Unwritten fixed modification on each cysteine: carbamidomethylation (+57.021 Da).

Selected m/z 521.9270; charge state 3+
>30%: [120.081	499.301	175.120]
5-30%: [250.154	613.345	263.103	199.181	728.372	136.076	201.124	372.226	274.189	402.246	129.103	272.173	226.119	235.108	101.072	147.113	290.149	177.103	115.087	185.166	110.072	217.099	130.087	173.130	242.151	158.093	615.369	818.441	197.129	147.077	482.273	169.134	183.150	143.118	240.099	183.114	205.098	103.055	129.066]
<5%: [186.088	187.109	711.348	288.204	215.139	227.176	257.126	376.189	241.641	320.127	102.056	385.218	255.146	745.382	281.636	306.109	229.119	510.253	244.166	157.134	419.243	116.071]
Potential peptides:
1. FDIQQGFDNPQVR: very strong
Mods: none | Chemical formula: C69H102N20O22 | Mass error: +7.3 ppm | Explained intensity: 61% | From protein: Sterol-4-alpha-carboxylate 3-dehydrogenase, decarboxylating (NSDHL, Q15738) | Species: Homo sapiens | Precursor neutral mass: 1562.759 Da
Peaks accounted for: 175.120 is y1, 274.189 is y2, 402.246 is y3, 499.301 is y4, 250.154 is y4^2+, 613.345 is y5, 728.372 is y6, 263.103 is b2, 376.189 is b3, 158.093 is y1-17, 385.218 is y3-17, 482.273 is y4-17, 241.641 is y4-17^2+, 711.348 is y6-17, 235.108 is a2, 177.103 is int(GF-28), 186.088 is int(QG), 201.124 is int(DI-28), 205.098 is int(GF), 226.119 is int(PQ), 229.119 is int(DI), 242.151 is int(IQ), 257.126 is int(QQ), 320.127 is int(GFD), 101.072 is immonium Q, 120.081 is immonium F

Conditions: organism=Homo sapiens. Sample details: method: Q Exactive, LC-MS/MS. Fragmentation = HCD.